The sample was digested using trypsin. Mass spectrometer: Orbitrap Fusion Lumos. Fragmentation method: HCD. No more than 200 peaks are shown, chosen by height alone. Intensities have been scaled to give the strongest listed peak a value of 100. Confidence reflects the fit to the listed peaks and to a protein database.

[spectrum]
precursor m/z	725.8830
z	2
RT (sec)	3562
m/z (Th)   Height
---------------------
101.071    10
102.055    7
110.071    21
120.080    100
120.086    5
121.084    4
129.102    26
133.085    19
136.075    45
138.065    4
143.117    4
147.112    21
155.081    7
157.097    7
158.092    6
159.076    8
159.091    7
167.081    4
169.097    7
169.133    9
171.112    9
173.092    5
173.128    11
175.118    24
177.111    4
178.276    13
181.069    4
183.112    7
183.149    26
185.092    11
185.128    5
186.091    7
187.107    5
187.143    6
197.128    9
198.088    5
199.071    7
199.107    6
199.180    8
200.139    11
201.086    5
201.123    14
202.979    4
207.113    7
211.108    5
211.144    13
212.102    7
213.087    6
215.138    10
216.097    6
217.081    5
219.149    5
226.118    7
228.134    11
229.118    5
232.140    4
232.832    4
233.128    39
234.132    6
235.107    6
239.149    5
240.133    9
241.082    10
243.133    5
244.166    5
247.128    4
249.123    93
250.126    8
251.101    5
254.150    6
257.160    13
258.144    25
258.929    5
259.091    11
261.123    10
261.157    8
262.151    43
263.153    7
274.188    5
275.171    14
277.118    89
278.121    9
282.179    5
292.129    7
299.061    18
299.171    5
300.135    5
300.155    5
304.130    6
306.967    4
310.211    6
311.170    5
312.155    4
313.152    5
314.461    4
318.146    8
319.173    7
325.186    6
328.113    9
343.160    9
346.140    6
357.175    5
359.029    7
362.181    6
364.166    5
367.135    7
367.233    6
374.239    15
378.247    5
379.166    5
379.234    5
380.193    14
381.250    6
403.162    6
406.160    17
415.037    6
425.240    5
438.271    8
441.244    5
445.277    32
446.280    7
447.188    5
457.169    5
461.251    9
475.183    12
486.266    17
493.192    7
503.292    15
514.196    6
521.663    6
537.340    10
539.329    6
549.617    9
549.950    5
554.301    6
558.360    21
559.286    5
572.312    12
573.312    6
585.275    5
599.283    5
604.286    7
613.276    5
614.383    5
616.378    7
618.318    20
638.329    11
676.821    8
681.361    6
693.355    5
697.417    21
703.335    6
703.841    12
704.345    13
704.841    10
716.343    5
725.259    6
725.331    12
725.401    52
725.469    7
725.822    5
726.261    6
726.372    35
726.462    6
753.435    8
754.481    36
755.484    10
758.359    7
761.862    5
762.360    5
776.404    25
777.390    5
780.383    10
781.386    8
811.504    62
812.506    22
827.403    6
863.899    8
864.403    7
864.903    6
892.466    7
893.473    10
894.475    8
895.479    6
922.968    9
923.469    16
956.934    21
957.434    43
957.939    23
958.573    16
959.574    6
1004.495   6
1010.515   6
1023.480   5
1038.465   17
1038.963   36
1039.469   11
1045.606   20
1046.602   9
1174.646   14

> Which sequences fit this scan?
FEESFGPVLAVQK
Conf.: 0.99

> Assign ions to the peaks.
101.071 is Q immonium, 102.055 is E immonium, 120.080 is F immonium, 121.084 is F immonium isotope, 129.102 is y1-18, 147.112 is y1, 249.123 is a2, 250.126 is a2 isotope, 254.150 is int GPV, 257.160 is y2-18, 258.144 is y2-17, 275.171 is y2, 277.118 is b2, 278.121 is b2 isotope, 292.129 is int SFG, 299.171 is int AVQ, 310.211 is int PVL, 367.233 is int GPVL, 374.239 is y3, 381.250 is int PVLA, 406.160 is b3, 445.277 is y4, 446.280 is y4 isotope, 475.183 is b4-18, 493.192 is b4, 558.360 is y5, 754.481 is y7, 755.484 is y7 isotope, 811.504 is y8, 812.506 is y8 isotope, 958.573 is y9, 959.574 is y9 isotope, 1045.606 is y10, 1046.602 is y10 isotope, 1174.646 is y11

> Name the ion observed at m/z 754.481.
The peak at m/z 754.481 belongs to y7, i.e. the last 7 residues (PVLAVQK), charge 1+.

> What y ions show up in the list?
y1, y2, y3, y4, y5, y7, y8, y9, y10 and y11.

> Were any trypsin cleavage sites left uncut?
No, none.